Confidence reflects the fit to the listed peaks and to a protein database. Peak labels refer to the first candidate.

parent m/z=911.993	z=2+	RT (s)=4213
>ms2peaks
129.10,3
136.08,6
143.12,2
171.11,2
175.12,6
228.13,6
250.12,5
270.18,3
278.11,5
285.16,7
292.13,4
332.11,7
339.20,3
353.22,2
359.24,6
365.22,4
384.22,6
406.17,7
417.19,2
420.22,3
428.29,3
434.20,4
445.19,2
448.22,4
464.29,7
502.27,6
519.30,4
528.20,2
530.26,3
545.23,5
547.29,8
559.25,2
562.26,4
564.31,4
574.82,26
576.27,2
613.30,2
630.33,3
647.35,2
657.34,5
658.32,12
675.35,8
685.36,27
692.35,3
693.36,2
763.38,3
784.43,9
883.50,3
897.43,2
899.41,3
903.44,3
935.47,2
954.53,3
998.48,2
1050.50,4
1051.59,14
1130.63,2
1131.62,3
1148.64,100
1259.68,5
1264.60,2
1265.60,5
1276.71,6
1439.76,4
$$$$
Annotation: 175.12 [y1 +R], 359.24 [y3 +LA], 685.36 [y7], 784.43 [y8 +V], 883.50 [y9 +V], 954.53 [y10 +A], 1051.59 [y11 +P], 1148.64 [y12 +P], 574.82 [y12++], 1276.71 [y13 +Q], 1439.76 [y14 +Y], 270.18 [b3 +VGI], 384.22 [b4 +N], 547.29 [b5 +Y], 675.35 [b6 +Q], 1130.63 [y12-H2O], 1131.62 [y12-NH3], 1259.68 [y13-NH3], 530.26 [b5-NH3], 658.32 [b6-NH3], 129.10 [a2], 519.30 [a5], 647.35 [a6], 143.12 [int(GI-CO)], 171.11 [int(GI)], 228.13 [int(IN)], 250.12 [int(NY-CO)], 278.11 [int(NY)], 285.16 [int(GIN)], 292.13 [int(YQ)], 353.22 [int(VVPG)], 365.22 [int(PPAV)], 406.17 [int(NYQ)], 448.22 [int(GINY)], 464.29 [int(PPAVV)], 136.08 [immonium Y]
Assignment: VGINYQPPAVVPGGDLAR [secure]
Chemical formula: C82H131N23O24
Share of listed intensity explained: 78%
Protein: Tubulin alpha chain-like 3 (Tubal3, Q3UX10)
Location: 360-377
Protein's organism: Mus musculus
Precursor neutral mass: 1821.971 Da
Probable co-eluting peptide: SEDLLDVDTAAGGFQQR (2+, m/z 911.43): 332.11 [b3], 692.35 [y6], 763.38 [y7], 935.47 [y9], 1050.50 [y10], 1264.60 [y12]

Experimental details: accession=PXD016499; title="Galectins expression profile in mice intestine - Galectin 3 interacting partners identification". Sample species: Mus musculus. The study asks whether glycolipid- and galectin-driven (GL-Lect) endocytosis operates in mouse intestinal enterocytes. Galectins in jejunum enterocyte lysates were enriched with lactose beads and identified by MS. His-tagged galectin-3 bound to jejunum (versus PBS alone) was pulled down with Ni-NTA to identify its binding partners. The sample: strain: C57BL/6; material: jejunum enterocytes. Digestion of the proteins employed trypsin. Fragmented by HCD.